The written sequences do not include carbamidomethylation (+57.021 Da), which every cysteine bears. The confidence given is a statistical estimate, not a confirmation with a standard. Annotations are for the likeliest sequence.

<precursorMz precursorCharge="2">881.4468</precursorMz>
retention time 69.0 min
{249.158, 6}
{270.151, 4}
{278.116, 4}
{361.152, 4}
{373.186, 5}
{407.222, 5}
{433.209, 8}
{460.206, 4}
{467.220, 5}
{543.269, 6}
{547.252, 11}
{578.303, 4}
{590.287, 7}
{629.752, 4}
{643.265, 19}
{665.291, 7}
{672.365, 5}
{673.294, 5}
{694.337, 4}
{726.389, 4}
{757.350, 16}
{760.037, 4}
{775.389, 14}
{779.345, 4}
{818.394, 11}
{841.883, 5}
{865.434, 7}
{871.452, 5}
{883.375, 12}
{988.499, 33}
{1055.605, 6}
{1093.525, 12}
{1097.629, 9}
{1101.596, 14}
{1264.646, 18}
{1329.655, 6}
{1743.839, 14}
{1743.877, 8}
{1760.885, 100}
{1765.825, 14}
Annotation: 590.287 y5 | 818.394 y7 +EV | 988.499 y9 +GL | 1101.596 y10 +I | 1329.655 y12 +NN | 433.209 b4 | 547.252 b5 +N | 757.350 b7-17
Proposed sequence: FADVNNIGLEVETNAR, highly likely
Mods: none | Formula: C75H120N22O27 | Share of listed intensity explained: 25% | Backbone bonds with an ion: 6 of 15 | Neutral mass: 1760.879 Da | Stretches of unproven order: F1-V4, G8-L9, E10-V11, E12-R16

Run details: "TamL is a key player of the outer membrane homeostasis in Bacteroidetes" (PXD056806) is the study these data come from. Organism(s): Flavobacterium johnsoniae. Sample conditions: medium: CYE medium. The proteins had been digested by trypsin. Acquisition was done on timsTOF Pro.